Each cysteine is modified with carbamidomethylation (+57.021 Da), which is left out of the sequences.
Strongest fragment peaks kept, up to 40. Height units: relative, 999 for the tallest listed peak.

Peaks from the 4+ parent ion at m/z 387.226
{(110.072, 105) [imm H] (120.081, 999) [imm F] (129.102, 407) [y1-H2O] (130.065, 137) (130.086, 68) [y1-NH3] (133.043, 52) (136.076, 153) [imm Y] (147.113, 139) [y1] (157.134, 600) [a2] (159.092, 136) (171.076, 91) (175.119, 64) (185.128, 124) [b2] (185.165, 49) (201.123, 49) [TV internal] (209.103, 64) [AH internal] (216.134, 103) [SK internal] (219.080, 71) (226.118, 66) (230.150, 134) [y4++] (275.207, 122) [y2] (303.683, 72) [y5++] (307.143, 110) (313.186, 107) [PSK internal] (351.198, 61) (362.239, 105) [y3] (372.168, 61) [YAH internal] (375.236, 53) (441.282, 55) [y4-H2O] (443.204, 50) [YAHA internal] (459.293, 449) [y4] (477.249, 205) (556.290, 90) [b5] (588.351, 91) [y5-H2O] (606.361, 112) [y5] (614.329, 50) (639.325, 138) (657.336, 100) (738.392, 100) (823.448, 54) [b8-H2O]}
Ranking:
#1 AIYAHALTVFPSKK, secure, 99%
Mods: none
Chemical formula: C74H116N18O18
Calculated mass: 1544.8715 Da
Bonds covered: 7 of 13
Order not shown by the fragments: A1-I2, Y3-H5, A6-V9

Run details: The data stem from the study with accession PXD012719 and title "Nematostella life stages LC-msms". Taxonomy: Nematostella vectensis. Proteolysis: trypsin. Recorded with HCD fragmentation (instrument: Q Exactive).